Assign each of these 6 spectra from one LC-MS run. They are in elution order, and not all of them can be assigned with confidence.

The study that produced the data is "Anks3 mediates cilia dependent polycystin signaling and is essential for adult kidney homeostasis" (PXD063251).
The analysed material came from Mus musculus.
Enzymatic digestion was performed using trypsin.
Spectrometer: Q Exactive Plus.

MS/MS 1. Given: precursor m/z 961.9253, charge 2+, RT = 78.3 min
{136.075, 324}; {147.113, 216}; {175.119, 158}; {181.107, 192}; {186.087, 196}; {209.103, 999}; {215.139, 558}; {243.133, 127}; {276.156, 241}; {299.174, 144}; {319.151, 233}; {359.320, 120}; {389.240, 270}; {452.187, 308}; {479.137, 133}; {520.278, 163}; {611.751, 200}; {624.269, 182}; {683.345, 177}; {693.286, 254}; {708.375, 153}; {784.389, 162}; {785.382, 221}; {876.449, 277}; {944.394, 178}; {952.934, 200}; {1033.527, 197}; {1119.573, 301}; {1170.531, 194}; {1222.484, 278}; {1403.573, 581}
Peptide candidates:
1. HAQDTAEGDDVTYMLEK	99%
Error: -0.2 ppm; Bond coverage: 10 of 16; Species: Mus musculus
Marked peaks: 147.11 is y1 | 276.16 is y2 | 389.24 is y3 | 520.28 is y4 | 683.35 is y5 | 784.39 is y6 | 1170.53 is y10 | 209.10 is b2 | 452.19 is b4 | 624.27 is b6 | 1403.57 is b13 | 319.15 is b3-H2O | 1222.48 is b12-H2O | 611.75 is b12-H2O(2+) | 693.29 is b13-H2O(2+) | 181.11 is a2 | 952.93 is p-H2O(2+) | 215.14 is internal-LE-CO | 243.13 is internal-LE | 136.08 is imm. Y

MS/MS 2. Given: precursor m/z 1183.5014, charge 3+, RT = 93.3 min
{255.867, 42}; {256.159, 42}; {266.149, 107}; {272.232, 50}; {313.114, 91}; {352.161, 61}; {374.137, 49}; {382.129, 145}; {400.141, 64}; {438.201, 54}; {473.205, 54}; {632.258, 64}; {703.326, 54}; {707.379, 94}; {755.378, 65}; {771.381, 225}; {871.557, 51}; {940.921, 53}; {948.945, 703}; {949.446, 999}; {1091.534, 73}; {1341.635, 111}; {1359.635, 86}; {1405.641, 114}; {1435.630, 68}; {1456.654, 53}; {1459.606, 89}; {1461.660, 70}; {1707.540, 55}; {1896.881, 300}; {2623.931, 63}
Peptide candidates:
1. QGSGSSQPMEVQEGYGFGSDDPYSSAEPHVSGM(ox)K	60%
Marked peaks: 438.20 is y4 | 771.38 is y7 | 1405.64 is y13 | 703.33 is y13(2+) | 632.26 is b7 | 707.38 is y7-CH4SO | 1341.64 is y13-CH4SO | 313.11 is b4-NH3

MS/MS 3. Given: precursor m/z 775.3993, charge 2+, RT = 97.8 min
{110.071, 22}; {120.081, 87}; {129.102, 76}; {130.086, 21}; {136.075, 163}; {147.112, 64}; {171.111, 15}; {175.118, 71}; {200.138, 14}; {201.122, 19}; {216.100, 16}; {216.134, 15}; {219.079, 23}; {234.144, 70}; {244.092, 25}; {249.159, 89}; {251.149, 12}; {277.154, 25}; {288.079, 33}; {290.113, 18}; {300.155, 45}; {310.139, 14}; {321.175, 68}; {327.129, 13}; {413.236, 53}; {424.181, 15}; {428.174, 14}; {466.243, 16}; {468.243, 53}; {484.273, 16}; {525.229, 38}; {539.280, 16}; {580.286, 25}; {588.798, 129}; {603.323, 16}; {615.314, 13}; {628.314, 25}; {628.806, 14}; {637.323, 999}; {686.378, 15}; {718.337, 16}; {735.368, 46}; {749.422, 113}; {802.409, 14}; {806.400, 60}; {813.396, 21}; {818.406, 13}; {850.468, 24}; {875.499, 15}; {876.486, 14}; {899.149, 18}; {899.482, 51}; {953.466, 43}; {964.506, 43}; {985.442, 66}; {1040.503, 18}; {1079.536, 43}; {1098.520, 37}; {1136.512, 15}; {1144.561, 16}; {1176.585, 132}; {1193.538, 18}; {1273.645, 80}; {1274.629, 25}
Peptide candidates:
1. LYPPDNTPLAFSSK	99%
Error: +1.1 ppm; Bond coverage: 11 of 13; Species: Mus musculus
Marked peaks: 147.11 is y1 | 234.14 is y2 | 321.18 is y3 | 468.24 is y4 | 539.28 is y5 | 749.42 is y7 | 850.47 is y8 | 964.51 is y9 | 1079.54 is y10 | 1176.59 is y11 | 588.80 is y11(2+) | 1273.65 is y12 | 637.32 is y12(2+) | 277.15 is b2 | 129.10 is y1-H2O | 130.09 is y1-NH3 | 216.13 is y2-H2O | 580.29 is y11-NH3(2+) | 628.31 is y12-H2O(2+) | 628.81 is y12-NH3(2+) | 249.16 is a2 | 310.14 is internal-PPD | 327.13 is internal-PDN | 424.18 is internal-PPDN | 428.17 is internal-PDNT | 525.23 is internal-PPDNT | 120.08 is imm. F | 136.08 is imm. Y

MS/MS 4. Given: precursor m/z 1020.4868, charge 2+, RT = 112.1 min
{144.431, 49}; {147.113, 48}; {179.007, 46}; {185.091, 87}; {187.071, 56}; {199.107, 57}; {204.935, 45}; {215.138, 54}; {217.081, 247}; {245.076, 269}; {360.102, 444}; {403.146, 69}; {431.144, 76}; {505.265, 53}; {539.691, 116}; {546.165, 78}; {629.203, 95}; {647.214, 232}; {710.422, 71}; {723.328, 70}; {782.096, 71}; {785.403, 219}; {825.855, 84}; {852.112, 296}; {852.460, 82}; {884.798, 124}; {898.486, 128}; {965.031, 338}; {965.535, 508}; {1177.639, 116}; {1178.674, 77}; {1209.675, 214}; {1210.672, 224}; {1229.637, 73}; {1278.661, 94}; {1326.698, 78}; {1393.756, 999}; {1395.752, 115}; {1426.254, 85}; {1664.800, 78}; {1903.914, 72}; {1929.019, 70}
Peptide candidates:
1. DEDADTPSPTLLTYSSSLK	99%
Error: +0.4 ppm; Bond coverage: 9 of 18; Species: Mus musculus
Marked peaks: 147.11 is y1 | 785.40 is y7 | 898.49 is y8 | 1209.68 is y11 | 1393.76 is y13 | 245.08 is b2 | 360.10 is b3 | 431.14 is b4 | 546.17 is b5 | 647.21 is b6 | 629.20 is b6-H2O | 217.08 is a2 | 403.15 is a4 | 185.09 is internal-PS | 187.07 is internal-DA | 199.11 is internal-TP | 215.14 is internal-TL | 1210.67 is y11 13C

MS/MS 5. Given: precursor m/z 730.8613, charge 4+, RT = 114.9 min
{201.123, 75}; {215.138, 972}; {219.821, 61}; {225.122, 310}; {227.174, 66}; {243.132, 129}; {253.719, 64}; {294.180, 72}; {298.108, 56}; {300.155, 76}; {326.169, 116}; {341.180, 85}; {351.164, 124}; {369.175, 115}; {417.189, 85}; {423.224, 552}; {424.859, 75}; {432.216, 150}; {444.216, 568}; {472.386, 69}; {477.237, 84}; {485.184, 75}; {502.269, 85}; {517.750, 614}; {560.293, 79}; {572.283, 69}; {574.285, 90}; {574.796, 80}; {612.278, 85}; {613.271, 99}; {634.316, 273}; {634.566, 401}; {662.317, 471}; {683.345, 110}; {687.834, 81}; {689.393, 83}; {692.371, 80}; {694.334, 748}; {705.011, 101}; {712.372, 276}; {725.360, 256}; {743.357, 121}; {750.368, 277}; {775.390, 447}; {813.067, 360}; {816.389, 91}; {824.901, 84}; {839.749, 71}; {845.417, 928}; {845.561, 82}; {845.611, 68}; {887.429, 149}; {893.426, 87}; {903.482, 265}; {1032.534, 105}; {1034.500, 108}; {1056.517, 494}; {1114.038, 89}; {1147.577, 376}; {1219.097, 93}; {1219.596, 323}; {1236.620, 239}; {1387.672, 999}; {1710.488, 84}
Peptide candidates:
1. EIGSPPLDPTEHFLPEEEKLTEQER	99%
Error: +0.8 ppm; Bond coverage: 12 of 24; Species: Mus musculus
Marked peaks: 432.22 is y3 | 662.32 is y5 | 775.39 is y6 | 903.48 is y7 | 1032.53 is y8 | 1387.67 is y11 | 694.33 is y11(2+) | 1056.52 is y17(2+) | 1114.04 is y18(2+) | 1219.10 is y20(2+) | 813.07 is y20(3+) | 845.42 is y21(3+) | 893.43 is y23(3+) | 243.13 is b2 | 300.16 is b3 | 572.28 is y9-H2O(2+) | 225.12 is b2-H2O | 369.18 is b4-H2O | 215.14 is a2 | 326.17 is internal-PLD | 423.22 is internal-PPLD | 485.18 is internal-PEEE | 612.28 is internal-PTEHF | 725.36 is internal-PTEHFL

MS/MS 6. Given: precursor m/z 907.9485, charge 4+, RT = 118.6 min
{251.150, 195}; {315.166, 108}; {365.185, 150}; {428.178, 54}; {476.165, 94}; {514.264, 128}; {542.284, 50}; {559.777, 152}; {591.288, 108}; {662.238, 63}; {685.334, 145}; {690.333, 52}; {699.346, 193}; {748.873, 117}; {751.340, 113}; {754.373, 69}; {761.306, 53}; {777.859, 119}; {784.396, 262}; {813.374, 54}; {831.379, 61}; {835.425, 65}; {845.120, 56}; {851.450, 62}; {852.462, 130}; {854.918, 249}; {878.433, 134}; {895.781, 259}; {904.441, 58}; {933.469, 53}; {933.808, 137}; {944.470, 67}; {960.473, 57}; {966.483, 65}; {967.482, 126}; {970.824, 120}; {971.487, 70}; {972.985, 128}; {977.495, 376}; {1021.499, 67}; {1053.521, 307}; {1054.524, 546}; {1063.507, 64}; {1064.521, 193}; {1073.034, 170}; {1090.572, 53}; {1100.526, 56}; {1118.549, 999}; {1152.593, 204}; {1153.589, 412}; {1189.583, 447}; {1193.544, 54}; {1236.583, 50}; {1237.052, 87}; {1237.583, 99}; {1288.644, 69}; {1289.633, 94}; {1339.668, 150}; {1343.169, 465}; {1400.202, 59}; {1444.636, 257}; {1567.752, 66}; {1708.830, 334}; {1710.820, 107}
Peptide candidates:
1. LDSSGGSVQLPDTNISIHVPEGHVAPGETQQISMK	90%
Error: -5.2 ppm; Bond coverage: 12 of 34; Species: Mus musculus
Marked peaks: 365.19 is y3 | 835.43 is y7 | 1021.50 is y9 | 1118.55 is y10 | 559.78 is y10(2+) | 1189.58 is y11 | 1288.64 is y12 | 1708.83 is y16 | 854.92 is y16(2+) | 904.44 is y17(2+) | 972.99 is y18(2+) | 1073.03 is y20(2+) | 1343.17 is y25(2+) | 895.78 is y25(3+) | 933.47 is y26(3+) | 831.38 is b9 | 944.47 is b10 | 1100.53 is y10-H2O | 1064.52 is y20-NH3(2+) | 813.37 is b9-H2O | 1567.75 is b31-NH3(2+) | 251.15 is internal-IH | 315.17 is internal-SVQ | 428.18 is internal-PDTN | 591.29 is internal-PEGHVA | 933.81 is y26(3+) 13C